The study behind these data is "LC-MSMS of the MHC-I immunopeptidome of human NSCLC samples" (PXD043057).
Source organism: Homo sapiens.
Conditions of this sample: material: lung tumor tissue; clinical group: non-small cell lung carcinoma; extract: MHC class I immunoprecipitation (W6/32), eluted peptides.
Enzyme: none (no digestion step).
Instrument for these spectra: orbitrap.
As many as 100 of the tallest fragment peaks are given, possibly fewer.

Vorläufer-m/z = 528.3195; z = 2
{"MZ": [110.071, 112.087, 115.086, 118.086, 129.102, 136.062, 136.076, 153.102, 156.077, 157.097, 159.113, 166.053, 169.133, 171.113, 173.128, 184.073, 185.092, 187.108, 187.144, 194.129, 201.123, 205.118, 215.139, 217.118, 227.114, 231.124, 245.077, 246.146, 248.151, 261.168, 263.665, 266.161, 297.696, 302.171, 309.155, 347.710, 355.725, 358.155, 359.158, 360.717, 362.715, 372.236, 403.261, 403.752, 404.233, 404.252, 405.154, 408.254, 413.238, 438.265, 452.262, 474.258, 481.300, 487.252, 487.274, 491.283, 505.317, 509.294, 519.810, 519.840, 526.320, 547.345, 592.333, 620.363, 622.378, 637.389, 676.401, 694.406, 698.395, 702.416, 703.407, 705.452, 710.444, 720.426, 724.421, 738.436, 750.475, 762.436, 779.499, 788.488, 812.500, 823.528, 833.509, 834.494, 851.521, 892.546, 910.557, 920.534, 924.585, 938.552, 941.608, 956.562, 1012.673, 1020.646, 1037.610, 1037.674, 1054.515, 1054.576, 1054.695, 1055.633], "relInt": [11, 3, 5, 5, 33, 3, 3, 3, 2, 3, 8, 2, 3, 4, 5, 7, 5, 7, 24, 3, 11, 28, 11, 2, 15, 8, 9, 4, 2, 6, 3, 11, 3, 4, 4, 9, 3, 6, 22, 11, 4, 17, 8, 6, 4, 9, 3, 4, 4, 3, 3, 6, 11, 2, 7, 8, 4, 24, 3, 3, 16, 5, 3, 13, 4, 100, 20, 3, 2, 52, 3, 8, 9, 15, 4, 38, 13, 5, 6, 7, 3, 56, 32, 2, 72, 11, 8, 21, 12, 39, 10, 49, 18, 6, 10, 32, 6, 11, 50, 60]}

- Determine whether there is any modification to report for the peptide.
  None to report.

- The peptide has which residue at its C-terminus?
  V = valine.

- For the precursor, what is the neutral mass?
  Neutral mass = 2 × (m/z − 1.00728) = 1054.624 Da.

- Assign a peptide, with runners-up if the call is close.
    SRKHKTLSV [99%]

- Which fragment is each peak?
  110.071 -> imm H, 112.087 -> imm R-17, 118.086 -> y1, 187.108 -> y2-18, 205.118 -> y2, 227.114 -> b2-17, 246.146 -> b4-18(2+), 302.171 -> internal TLS, 360.717 -> b6-18(2+), 372.236 -> b3, 481.300 -> a4, 491.283 -> b4-18, 509.294 -> b4, 519.810 -> precursor-17(2+), 547.345 -> y5, 620.363 -> b5-17, 637.389 -> b5, 710.444 -> a6, 720.426 -> b6-18, 738.436 -> b6, 812.500 -> y7, 823.528 -> a7, 833.509 -> b7-18, 834.494 -> b7-17, 851.521 -> b7, 910.557 -> a8, 920.534 -> b8-18, 938.552 -> b8, 1055.633 -> precursor

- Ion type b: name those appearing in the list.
  b3, b4, b5, b6, b7 and b8.

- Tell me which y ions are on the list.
  y1, y2, y5 and y7.

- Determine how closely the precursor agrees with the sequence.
  By calculation the m/z is 528.3196, which means an error of -0.3 ppm.